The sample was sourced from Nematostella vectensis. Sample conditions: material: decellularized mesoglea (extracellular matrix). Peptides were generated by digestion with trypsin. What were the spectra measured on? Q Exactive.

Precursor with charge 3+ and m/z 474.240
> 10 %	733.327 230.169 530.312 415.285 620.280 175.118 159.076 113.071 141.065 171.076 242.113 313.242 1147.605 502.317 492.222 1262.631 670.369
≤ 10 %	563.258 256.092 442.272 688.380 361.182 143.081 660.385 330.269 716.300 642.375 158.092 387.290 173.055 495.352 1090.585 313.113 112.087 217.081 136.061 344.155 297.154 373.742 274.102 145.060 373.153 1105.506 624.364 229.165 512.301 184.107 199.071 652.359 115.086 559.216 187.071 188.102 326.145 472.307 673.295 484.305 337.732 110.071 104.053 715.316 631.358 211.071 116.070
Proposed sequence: GTDGK[TMT6plex]P[Oxidation]GAMGER
Probability: 0.99
Elemental formula: C54[13C]4H98N17[15N]O21S | Monoisotopic mass: 1419.6979 Da | Bond coverage: 9 of 11 | Protein: Uncharacterized protein (NEMVEDRAFT_v1g204742, A7S046) | Taxon: Nematostella vectensis | Residues the ladder does not order: G1-T2, G10-E11
Peak labels: M immonium at 104.05, R-NH3 immonium at 112.09, b(2)-H2O+ at 141.07, int. P[Oxidation]G-CO at 143.08, int. DG-CO at 145.06, y(1)-NH3+ at 158.09, b(2)+ at 159.08, int. P[Oxidation]G at 171.08, int. DG at 173.06, y(1)+ at 175.12, int. GE at 187.07, int. TD-H2O at 199.07, int. TD at 217.08, whole tag at 230.17, int. P[Oxidation]GA at 242.11, b(3)-H2O+ at 256.09, b(3)+ at 274.10, b(4)-H2O+ at 313.11, y(3)-NH3+ at 344.16, y(3)+ at 361.18, int. P[Oxidation]GAM at 373.15, int. GK[TMT6plex]-CO at 387.29, int. GK[TMT6plex] at 415.29, y(4)+ at 492.22, int. DGK[TMT6plex] at 530.31, int. P[Oxidation]GAMGE at 559.22, y(5)+ at 563.26, y(6)+ at 620.28, int. TDGK[TMT6plex] at 631.36, a(5)+ at 660.39, b(5)-H2O+ at 670.37, b(5)+ at 688.38, y(7)-H2O+ at 715.32, y(7)-NH3+ at 716.30, y(7)+ at 733.33, y(8)+ at 1090.59, y(9)+ at 1147.61, y(10)+ at 1262.63